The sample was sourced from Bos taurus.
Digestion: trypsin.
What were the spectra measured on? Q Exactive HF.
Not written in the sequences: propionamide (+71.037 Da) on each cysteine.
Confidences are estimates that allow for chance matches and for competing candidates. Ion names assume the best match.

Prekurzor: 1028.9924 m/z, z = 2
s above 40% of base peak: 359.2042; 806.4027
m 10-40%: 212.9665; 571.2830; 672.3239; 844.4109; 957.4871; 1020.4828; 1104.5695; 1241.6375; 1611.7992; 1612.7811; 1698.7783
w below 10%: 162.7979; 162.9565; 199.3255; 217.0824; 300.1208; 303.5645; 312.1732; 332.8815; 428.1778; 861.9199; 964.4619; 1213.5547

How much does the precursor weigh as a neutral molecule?
Mass (neutral) 2055.970 Da, computed as (m/z − 1.00728) × 2.

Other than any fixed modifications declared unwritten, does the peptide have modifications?
No, there is none to report.

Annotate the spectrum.
359.2042 y3 +PSR, 571.2830 y5 +PD, 672.3239 y6 +T, 844.4109 y8 +TA, 957.4871 y9 +L, 1104.5695 y10 +F, 1241.6375 y11 +H, 1611.7992 y14 +PCV, 806.4027 y14(2+), 217.0824 b2 +DT, 1213.5547 b10, 1698.7783 b15, 861.9199 y15-17(2+), 300.1208 b3-18, 428.1778 b4-18, 1020.4828 prec-17(2+)

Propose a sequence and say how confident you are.
DTTQPCVHFLTATPDPSR, 0.99